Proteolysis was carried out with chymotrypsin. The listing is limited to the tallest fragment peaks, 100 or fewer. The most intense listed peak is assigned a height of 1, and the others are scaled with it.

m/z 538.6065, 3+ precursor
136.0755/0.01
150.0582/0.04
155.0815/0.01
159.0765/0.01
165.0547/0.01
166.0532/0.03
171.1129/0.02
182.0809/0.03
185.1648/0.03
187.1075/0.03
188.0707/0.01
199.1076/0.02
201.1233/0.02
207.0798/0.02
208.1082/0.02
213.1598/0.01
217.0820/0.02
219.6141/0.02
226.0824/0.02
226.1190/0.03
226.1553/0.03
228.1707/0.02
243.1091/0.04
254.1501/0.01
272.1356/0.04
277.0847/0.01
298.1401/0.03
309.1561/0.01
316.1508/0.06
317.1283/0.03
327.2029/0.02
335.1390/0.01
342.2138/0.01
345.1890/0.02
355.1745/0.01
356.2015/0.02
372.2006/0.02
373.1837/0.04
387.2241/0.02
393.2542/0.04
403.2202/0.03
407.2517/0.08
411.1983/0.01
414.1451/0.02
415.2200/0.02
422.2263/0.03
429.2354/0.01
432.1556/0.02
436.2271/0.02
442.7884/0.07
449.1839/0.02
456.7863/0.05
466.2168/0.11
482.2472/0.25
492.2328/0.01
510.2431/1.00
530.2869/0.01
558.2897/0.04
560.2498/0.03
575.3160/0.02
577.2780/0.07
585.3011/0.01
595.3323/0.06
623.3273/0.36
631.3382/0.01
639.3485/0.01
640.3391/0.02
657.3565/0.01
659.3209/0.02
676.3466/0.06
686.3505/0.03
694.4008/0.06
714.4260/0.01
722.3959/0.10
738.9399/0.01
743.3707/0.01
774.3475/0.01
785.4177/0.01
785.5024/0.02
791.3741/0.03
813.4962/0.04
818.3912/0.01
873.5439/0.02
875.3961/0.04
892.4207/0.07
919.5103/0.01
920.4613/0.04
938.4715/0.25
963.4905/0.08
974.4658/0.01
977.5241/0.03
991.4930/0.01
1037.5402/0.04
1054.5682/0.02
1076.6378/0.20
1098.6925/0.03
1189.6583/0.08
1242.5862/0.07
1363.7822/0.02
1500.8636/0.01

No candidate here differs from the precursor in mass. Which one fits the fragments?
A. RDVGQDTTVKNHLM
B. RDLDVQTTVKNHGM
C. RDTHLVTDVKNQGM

C, namely RDTHLVTDVKNQGM. The b and y ions that match come to 3 for A, 3 for B and 17 for C.

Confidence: 99%
Marked peaks:
m/z 150.06: y(1)
m/z 207.08: y(2)
m/z 335.14: y(3)
m/z 449.18: y(4)
m/z 577.28: y(5)
m/z 676.35: y(6)
m/z 791.37: y(7)
m/z 892.42: y(8)
m/z 991.49: y(9)
m/z 272.14: b(2)
m/z 373.18: b(3)
m/z 510.24: b(4)
m/z 623.33: b(5)
m/z 722.40: b(6)
m/z 938.47: b(8)
m/z 1037.54: b(9)
m/z 640.34: b(11)^2+
m/z 317.13: y(3)-H2O
m/z 432.16: y(4)-NH3
m/z 560.25: y(5)-NH3
m/z 659.32: y(6)-NH3
m/z 774.35: y(7)-NH3
m/z 875.40: y(8)-NH3
m/z 974.47: y(9)-NH3
m/z 355.17: b(3)-H2O
m/z 492.23: b(4)-H2O
m/z 403.22: b(7)-H2O^2+
m/z 920.46: b(8)-H2O
m/z 631.34: b(11)-H2O^2+
m/z 345.19: a(3)
m/z 482.25: a(4)
m/z 595.33: a(5)
m/z 694.40: a(6)
m/z 185.16: int(LV-CO)
m/z 201.12: int(VT)
m/z 213.16: int(LV)
m/z 217.08: int(DT)
m/z 228.17: int(VK)
m/z 243.11: int(NQ)
m/z 298.14: int(VTD-H2O)
m/z 316.15: int(VTD)
m/z 342.21: int(VKN)
m/z 415.22: int(VTDV)
m/z 429.24: int(LVTD)